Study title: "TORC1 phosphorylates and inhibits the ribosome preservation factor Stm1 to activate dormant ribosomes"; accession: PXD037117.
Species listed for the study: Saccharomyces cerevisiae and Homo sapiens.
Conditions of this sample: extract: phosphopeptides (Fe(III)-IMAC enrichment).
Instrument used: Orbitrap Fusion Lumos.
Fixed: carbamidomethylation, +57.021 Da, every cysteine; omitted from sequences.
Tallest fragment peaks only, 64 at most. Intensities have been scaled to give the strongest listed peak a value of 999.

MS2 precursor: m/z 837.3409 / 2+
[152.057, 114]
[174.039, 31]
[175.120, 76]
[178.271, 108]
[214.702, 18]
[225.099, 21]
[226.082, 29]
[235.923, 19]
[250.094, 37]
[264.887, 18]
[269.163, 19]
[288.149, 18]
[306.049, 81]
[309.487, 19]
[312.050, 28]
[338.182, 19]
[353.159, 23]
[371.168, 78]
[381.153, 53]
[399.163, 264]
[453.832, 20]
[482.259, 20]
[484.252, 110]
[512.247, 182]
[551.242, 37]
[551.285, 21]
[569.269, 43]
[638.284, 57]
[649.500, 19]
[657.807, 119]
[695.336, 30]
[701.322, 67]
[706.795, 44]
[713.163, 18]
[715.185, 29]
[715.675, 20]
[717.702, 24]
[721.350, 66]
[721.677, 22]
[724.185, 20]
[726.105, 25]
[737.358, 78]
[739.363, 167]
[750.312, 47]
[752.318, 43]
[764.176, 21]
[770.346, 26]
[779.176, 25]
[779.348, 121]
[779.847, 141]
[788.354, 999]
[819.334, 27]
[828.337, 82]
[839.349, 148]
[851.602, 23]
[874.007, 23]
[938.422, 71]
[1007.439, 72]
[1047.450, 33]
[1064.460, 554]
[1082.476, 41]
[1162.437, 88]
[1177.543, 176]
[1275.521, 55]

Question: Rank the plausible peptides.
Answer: {"SSSHIGS(ph)VSNSSSSDR": "99%"}

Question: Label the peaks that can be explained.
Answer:
| m/z | ion |
|---|---|
| 788.354 | p-H3PO4^2+ |
| 1064.460 | y11-H3PO4 |
| 399.163 | b4 |
| 512.247 | b5 |
| 1177.543 | y12-H3PO4 |
| 839.349 | y8 |
| 657.807 | y13-H3PO4^2+ |
| 484.252 | a5 |
| 1162.437 | y11 |
| 828.337 | p-H2O^2+ |
| 371.168 | a4 |
| 737.358 | b8-H3PO4 |
| 175.120 | y1 |
| 1007.439 | y10-H3PO4 |
| 938.422 | y9 |
| 1275.521 | y12 |
| 381.153 | b4-H2O |
| 706.795 | y13^2+ |
| 569.269 | b6 |
| 752.318 | y7 |
| 551.242 | y5 |
| 225.099 | int(SH) |
| 338.182 | int(SHI) |

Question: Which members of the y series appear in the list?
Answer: y1, y5, y7, y8, y9, y11, y12 and y13.

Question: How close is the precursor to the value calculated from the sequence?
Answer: Expected m/z 837.3418; deviation -1.0 ppm.

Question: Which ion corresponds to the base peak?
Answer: m/z 788.354 = p-H3PO4^2+; the whole peptide after loss of phosphoric acid.